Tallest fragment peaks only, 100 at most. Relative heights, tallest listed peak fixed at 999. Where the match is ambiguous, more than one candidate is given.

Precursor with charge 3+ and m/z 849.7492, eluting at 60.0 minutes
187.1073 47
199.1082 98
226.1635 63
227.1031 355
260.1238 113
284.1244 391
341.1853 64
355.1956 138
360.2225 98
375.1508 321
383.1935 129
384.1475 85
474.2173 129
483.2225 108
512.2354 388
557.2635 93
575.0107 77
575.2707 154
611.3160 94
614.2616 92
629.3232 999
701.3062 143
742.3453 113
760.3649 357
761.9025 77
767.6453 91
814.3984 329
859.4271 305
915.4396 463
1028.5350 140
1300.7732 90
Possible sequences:
#1 [Carbamidomethyl]-TTDVTGSITLPEGVEMVMPGDNVK (prob. 35%)
#2 something else (prob. 65%)
Ion assignments: y6 = 629.3232, b9-18 = 915.4396, internal PEG = 284.1244, internal PEGVE = 512.2354, y7 = 760.3649, internal PE = 227.1031, b8-18 = 814.3984, b3 = 375.1508, y8 = 859.4271, b5 = 575.2707, b7-18 = 701.3062, b10-18 = 1028.5350, internal PEGV = 383.1935, b4 = 474.2173, b2 = 260.1238, y7-18 = 742.3453, internal PGDNV = 483.2225, y3 = 360.2225, internal PE-28 = 199.1082, y6-18 = 611.3160, internal PGDN = 384.1475

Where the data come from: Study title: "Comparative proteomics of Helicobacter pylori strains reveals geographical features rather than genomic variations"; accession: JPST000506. Recorded for this sample: organism: Helicobacter pylori. The protease used was trypsin.